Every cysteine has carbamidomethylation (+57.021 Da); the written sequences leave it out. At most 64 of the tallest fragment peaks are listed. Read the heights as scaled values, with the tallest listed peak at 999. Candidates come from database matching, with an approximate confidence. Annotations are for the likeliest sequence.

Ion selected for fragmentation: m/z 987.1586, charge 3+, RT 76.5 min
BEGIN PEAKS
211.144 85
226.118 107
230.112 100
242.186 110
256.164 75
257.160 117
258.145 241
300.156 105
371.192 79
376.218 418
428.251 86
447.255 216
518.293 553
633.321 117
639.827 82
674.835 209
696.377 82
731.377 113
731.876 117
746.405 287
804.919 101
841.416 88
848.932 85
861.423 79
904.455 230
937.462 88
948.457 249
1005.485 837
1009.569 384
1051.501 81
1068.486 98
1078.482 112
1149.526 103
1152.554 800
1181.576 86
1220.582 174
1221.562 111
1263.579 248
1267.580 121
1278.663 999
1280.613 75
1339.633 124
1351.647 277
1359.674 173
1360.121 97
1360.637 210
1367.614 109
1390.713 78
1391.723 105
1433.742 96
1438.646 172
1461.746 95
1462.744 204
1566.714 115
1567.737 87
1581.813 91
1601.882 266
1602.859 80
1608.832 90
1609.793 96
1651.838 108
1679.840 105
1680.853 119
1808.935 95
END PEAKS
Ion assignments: 376.218: y3, 447.255: y4, 518.293: y5, 633.321: y6, 746.405: y7, 861.423: y8, 948.457: y9, 1005.485: y10, 1152.554: y11, 1280.613: y12, 1351.647: y13, 242.186: b2, 428.251: b4, 1390.713: b12, 1461.746: b13, 731.377: b13++, 1608.832: b14, 804.919: b14++, 1679.840: b15, 904.455: b16++, 257.160: y2-H2O, 258.145: y2-NH3, 1263.579: y12-NH3, 230.112: internal-TQ, 300.156: internal-GEL, 371.192: internal-GELA, 731.876: b13++ isotope, 1391.723: b12 isotope, 1680.853: b15 isotope
Proposed peptide: IKGELAQYREMAAFAQFGSDLDAATQK
How sure: confident
Modifications: none
Molecular formula: C130H203N35O42S
Theoretical neutral mass: 2958.4546 Da

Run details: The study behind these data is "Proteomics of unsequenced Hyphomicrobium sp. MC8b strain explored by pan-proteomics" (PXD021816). Species: Hyphomicrobium sp. MC8b. Recorded for this sample: strain: MC8b; material: cells; medium: mineral minimal medium; time: exponential phase; genome: PRJEB40967. The digest was prepared with trypsin. What were the spectra measured on? Q Exactive HF.